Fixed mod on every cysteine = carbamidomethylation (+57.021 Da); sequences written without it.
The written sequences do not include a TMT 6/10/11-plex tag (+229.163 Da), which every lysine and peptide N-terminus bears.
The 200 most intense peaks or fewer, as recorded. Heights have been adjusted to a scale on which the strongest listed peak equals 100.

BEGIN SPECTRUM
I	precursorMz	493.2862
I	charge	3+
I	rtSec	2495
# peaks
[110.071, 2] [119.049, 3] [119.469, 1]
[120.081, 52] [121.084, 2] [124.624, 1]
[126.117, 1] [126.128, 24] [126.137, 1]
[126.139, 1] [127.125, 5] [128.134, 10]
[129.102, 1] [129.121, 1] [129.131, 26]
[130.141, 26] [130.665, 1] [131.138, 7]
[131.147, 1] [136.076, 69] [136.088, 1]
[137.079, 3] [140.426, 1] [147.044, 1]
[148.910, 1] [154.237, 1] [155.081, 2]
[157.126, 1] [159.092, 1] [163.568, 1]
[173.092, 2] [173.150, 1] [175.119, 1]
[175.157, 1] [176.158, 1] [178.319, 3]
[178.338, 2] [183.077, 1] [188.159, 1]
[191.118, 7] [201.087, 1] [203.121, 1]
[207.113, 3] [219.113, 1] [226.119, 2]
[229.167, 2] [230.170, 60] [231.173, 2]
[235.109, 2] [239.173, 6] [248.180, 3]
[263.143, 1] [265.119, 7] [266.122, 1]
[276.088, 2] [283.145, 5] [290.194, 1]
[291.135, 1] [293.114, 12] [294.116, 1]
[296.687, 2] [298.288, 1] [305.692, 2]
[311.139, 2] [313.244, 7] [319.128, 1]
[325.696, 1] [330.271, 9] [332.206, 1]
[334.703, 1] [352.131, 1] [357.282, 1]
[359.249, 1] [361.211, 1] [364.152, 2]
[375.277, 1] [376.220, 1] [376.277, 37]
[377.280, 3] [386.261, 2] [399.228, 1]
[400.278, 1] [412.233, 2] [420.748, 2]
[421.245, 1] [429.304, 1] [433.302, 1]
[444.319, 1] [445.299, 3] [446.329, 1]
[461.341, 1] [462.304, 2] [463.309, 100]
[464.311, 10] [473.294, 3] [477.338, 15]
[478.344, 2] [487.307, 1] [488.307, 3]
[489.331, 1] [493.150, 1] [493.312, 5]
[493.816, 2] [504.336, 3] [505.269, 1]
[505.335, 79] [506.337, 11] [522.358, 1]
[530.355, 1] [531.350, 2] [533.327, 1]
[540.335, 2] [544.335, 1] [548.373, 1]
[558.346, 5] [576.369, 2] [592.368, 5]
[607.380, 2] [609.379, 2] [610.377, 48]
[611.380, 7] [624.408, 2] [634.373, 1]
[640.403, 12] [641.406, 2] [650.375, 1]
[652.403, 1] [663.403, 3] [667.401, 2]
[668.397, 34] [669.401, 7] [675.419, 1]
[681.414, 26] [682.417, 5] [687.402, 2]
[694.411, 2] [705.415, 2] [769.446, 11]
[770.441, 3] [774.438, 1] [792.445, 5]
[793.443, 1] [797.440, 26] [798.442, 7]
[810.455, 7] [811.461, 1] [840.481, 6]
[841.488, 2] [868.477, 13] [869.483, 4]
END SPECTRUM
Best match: SFLGYASFK 55%; SFLGYAFSK 20%; other 25%
Two adjacent residues could be the other way round.
Neutral mass: 1476.837 Da
Identified fragments, taking the likeliest candidate: immonium F at 120.08, immonium F iso1 at 121.08, reporter at 126.12, reporter at 126.13, reporter at 126.14, reporter at 127.13, reporter at 128.13, reporter at 129.13, reporter at 130.14, reporter at 131.14, reporter at 131.15, immonium Y at 136.08, immonium Y iso1 at 137.08, intact tag at 230.17, intact tag iso1 at 231.17, y3-H2O^2+ at 296.69, y3^2+ at 305.69, y4-H2O^2+ at 332.21, y1-NH3 at 359.25, y1 at 376.28, y1 iso1 at 377.28, y2-H2O at 505.34, y2-H2O iso1 at 506.34, y3-H2O at 592.37, y3 at 610.38, y3 iso1 at 611.38, b4 at 634.37, y4-H2O at 663.40, y4 at 681.41, y4 iso1 at 682.42, a5 at 769.45, b5 at 797.44, b5 iso1 at 798.44, a6 at 840.48, a6 iso1 at 841.49, b6 at 868.48, b6 iso1 at 869.48

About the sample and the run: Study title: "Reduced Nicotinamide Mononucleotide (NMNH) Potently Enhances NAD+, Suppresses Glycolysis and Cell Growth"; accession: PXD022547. Sample origin: Homo sapiens. Experimental condition: material: cultured cells. Proteins were proteolysed with trypsin. Fragmentation was carried out by HCD, with Orbitrap Fusion Lumos as the instrument.